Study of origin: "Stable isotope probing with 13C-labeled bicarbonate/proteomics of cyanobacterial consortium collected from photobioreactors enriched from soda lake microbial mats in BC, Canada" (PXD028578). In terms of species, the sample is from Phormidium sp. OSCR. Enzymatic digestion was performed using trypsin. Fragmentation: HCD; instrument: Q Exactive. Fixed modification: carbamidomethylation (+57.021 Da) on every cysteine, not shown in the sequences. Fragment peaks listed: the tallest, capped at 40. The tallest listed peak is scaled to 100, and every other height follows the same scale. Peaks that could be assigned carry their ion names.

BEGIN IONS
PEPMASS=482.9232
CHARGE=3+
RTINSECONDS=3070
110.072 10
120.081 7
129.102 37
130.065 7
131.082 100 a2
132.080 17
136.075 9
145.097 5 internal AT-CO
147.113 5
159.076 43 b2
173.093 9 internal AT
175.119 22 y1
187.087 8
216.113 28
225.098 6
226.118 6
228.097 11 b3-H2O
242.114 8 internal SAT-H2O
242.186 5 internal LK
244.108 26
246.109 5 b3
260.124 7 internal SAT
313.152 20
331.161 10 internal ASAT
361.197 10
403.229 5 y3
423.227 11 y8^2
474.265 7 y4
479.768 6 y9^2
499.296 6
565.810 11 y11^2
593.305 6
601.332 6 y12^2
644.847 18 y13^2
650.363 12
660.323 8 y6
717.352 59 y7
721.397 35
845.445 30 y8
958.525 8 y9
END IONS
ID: SASATALKGGEAVER (confidence 99%)
Theoretical neutral mass: 1445.7474 Da | Precursor mass error: +0.2 ppm | Matched intensity: 61% | Stretches of unproven order: S1-A2, T5-A6, G10-E11, V13-E14